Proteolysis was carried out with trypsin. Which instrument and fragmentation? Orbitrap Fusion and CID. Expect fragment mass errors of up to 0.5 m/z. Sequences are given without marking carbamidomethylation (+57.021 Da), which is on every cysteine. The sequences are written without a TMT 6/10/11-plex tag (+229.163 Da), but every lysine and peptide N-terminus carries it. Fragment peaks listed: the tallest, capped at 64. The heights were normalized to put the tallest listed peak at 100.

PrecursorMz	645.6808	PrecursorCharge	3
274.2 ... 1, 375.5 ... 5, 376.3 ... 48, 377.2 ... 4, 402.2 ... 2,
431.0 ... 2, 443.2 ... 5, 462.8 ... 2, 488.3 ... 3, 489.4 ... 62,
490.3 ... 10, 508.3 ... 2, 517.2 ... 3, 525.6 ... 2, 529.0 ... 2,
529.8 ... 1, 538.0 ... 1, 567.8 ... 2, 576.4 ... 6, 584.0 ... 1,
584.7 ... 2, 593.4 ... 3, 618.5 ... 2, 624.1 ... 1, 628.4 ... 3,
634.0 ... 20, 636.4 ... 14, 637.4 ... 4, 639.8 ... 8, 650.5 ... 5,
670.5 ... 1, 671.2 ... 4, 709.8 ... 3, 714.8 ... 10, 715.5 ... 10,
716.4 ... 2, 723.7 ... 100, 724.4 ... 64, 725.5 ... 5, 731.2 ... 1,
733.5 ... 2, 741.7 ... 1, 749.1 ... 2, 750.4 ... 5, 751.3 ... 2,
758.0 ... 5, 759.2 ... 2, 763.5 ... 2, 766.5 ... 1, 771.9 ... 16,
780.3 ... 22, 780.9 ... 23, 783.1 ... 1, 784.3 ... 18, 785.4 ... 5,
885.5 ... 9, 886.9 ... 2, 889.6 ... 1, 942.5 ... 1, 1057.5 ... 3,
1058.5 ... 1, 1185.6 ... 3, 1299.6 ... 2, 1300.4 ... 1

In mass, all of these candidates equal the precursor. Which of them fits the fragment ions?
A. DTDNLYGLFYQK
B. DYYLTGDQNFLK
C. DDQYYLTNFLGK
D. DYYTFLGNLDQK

B, sequence DYYLTGDQNFLK. The b and y ion matches total 1 for A, 16 for B, 3 for C and 5 for D.

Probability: 0.99
Peak labels: 723.7 b10++, 489.4 y2, 376.3 y1, 780.3 b11++, 784.3 b4, 636.4 y3, 714.8 b10-H2O++ or y10++, 885.5 b5, 639.8 prec-H2O+++, 576.4 y8++, 750.4 y4, 650.5 b9++, 785.4 b4 isotope, 637.4 y3 isotope, 377.2 y1 isotope, 671.2 b3, 1057.5 b7, 488.3 y6-H2O++, 593.4 b8++, 1185.6 b8, 751.3 y4 isotope, 733.5 y4-NH3, 1299.6 b9, 1058.5 b7 isotope, 942.5 b6